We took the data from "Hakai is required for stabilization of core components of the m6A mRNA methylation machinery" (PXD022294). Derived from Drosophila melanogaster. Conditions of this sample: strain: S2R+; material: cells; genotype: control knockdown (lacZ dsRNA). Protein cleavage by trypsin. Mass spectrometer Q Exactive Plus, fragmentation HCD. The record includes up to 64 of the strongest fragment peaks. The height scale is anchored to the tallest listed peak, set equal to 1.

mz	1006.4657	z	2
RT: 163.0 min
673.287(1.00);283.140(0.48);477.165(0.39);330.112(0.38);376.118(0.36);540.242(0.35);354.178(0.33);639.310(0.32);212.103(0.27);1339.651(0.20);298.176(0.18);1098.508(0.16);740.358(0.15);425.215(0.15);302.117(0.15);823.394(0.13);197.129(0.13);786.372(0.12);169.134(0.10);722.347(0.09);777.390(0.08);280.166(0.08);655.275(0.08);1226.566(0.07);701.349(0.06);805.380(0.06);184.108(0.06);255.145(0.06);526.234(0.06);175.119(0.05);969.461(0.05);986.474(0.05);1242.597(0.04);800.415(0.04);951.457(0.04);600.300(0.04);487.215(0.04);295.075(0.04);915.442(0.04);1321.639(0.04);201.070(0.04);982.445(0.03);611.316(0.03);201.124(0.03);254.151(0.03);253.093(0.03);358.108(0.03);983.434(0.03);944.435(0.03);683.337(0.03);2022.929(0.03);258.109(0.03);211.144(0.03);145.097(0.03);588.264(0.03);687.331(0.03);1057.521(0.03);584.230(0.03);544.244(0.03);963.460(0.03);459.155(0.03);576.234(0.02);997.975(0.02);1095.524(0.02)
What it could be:
  [Delta:H(2)C(2)]-NAAAADVTTQEQLPVTC[Nethylmaleimide]E - fairly high
Mods: an acetaldehyde adduct on the N-terminus and N-ethylmaleimide on C17; Monoisotopic mass: 2010.9204 Da; Precursor error: -1.8 ppm; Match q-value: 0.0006; Order not shown by the fragments: N1-A2, T9-Q10, C17-E18
What each peak is:
y2 376.118
y3 477.165
y4 576.234
y5 673.287
y6 786.372
b2 212.103
b3 283.140
b4 354.178
b5 425.215
b6 540.242
b7 639.310
b8 740.358
b10 969.461
b11 1098.508
b12 1226.566
b13 1339.651
y2-H2O 358.108
y3-H2O 459.155
y5-H2O 655.275
b8-H2O 722.347
b9-H2O 823.394
b10-H2O 951.457
b13-H2O 1321.639
a2 184.108
a3 255.145
a7 611.316
internal PV-CO 169.134
internal PV 197.129
internal VT 201.124
internal LP 211.144
internal QE 258.109
internal PVT-H2O 280.166
internal PVT 298.176
internal TC[Nethylmaleimide]-CO 302.117
internal TC[Nethylmaleimide] 330.112
internal TQEQ 487.215
internal PVTC[Nethylmaleimide] 526.234